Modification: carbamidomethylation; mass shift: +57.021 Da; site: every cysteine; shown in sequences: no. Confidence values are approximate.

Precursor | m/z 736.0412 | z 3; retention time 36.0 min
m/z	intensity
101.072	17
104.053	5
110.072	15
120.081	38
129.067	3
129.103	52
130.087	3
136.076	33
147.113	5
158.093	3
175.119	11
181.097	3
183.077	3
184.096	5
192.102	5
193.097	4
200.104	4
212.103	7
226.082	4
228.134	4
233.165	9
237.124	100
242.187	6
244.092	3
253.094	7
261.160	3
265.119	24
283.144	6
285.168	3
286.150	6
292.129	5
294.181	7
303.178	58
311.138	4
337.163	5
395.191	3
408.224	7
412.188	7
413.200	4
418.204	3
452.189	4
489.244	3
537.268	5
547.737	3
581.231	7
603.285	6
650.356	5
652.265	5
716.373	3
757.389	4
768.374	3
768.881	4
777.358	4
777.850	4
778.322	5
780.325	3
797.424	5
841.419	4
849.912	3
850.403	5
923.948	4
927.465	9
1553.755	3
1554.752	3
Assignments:
- y1 +K, 147.11
- y2 +F, 294.18
- y3 +N, 408.22
- y4 +E, 537.27
- y5 +L, 650.36
- y6 +F, 797.42
- y12, 1553.76
- y13(2+) +K, 841.42
- b2 +TY, 265.12
- b3 +F, 412.19
- y1-H2O, 129.10
- y1-NH3, 130.09
- y12-H2O(2+), 768.37
- a2, 237.12
- int NE-H2O, 226.08
- int FL-CO, 233.17
- int LK, 242.19
- int NE, 244.09
- int FL, 261.16
- int YF-CO, 283.14
- int YF, 311.14
- int PSK[+100.0160]-H2O, 395.19
- int PSK[+100.0160], 413.20
- immonium F, 120.08
- immonium Y, 136.08
- y12-H2O(2+) M+1, 768.88
- y12 M+1, 1554.75
Candidates:
* TYFLKPSK[+100.0160]TNEFLENFK (confidence 0.98)
PTMs: succinylation on K8
Molecular formula: C104H152N22O31
Explained intensity: 58%
Bond coverage: 10 of 16
Source protein: Protein NipSnap homolog 3B (Nipsnap3b, Q9CQE1)
Organism: Mus musculus
Order not shown by the fragments: T1-Y2, P6-E11

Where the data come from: Taxonomy: Mus musculus. Recorded for this sample: strain: C57BL/6; material: brain tissue; treatment: sham (saline injection); time: 3 days after surgery; extract: succinyllysine-enriched peptides. The peptides come from proteins digested with trypsin. Acquisition details: instrument Q Exactive HF, fragmentation HCD.